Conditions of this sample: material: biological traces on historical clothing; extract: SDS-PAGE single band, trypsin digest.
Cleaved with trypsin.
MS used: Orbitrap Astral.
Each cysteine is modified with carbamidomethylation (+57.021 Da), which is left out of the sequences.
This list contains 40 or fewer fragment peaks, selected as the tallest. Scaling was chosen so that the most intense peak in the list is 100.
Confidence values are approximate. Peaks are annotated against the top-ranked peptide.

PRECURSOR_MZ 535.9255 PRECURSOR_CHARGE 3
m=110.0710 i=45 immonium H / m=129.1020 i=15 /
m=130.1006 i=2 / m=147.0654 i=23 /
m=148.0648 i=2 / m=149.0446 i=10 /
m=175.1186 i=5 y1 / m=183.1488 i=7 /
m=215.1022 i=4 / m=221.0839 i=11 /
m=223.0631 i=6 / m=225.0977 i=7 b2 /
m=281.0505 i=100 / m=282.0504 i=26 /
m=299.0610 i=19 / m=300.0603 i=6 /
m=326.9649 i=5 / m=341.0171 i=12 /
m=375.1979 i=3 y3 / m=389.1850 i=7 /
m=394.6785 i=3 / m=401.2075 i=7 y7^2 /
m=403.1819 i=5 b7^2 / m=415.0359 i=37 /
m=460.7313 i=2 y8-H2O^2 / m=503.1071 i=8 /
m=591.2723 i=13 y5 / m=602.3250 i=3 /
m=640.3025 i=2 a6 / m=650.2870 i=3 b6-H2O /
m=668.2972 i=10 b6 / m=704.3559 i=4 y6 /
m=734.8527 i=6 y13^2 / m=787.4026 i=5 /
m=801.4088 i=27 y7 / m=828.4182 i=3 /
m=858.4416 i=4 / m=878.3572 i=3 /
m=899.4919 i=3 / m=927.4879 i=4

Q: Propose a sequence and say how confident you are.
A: HSSINEHPISEAER - very strong

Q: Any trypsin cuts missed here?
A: There are none.

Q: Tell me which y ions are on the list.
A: y1, y3, y5, y6, y7 and y13.

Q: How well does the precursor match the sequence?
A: m/z (calc) = 535.9254; error = +0.2 ppm.

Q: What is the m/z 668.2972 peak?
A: The signal at m/z 668.2972 is annotated b6: the first 6 residues (HSSINE), charge 1+.